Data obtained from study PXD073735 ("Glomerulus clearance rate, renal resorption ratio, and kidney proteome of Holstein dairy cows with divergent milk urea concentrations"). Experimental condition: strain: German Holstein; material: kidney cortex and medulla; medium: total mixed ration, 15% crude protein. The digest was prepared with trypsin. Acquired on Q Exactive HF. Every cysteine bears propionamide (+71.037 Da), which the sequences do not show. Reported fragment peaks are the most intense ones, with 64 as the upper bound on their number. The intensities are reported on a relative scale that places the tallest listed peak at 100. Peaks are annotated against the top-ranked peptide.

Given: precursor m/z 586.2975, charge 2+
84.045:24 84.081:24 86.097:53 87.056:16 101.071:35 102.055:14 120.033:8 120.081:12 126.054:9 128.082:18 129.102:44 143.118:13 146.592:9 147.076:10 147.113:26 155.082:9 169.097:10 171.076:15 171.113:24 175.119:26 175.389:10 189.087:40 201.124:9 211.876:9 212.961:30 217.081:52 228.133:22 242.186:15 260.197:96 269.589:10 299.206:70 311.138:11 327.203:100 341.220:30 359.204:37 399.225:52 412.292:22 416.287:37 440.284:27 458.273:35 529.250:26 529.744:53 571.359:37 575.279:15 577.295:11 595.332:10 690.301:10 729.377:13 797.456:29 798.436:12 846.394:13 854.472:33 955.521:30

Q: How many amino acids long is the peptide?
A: Number of residues: 11.

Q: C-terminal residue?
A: Arginine, i.e. R.

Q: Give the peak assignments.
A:
84.05  immonium E-H2O
86.10  immonium L/I
102.06  immonium E
175.12  y1
189.09  a2
217.08  b2
359.20  y3
399.23  y7^2
458.27  y4
571.36  y5
577.30  parent-H2O^2
797.46  y7
854.47  y8
955.52  y9

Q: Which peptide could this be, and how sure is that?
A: SETGPELVSPR
Conf.: 0.90

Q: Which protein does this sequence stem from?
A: Nephrin (NPHS1, F1MPI1), residues 116 to 126.